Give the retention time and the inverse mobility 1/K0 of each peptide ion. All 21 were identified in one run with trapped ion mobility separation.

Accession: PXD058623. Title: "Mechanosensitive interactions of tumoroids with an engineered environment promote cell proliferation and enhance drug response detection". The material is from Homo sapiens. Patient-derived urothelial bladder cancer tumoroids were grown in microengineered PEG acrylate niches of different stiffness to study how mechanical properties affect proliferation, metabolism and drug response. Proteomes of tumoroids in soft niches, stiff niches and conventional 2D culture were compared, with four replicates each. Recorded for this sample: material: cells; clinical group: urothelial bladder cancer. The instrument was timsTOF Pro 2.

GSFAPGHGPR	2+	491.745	5.2	0.795
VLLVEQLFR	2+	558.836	39.0	0.859
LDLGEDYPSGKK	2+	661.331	13.1	0.934
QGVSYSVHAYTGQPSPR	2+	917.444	13.4	1.107
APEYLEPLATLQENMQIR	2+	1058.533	40.1	1.172
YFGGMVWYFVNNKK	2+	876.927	36.0	1.145
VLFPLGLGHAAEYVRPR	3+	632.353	31.3	0.917
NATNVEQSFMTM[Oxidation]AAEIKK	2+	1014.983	26.5	1.183
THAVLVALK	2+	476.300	14.6	0.831
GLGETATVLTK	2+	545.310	18.3	0.856
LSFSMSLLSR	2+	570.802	34.9	0.858
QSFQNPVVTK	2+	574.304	13.4	0.840
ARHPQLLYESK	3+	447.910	8.2	0.790
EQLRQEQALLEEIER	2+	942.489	29.8	1.106
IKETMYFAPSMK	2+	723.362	21.5	0.964
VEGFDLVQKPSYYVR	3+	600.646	27.1	0.837
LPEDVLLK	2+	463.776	24.5	0.783
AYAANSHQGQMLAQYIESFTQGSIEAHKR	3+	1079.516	35.3	1.189
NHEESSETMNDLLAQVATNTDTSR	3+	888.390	31.7	0.976
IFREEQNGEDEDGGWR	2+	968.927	13.1	1.064
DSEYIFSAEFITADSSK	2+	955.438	36.4	1.167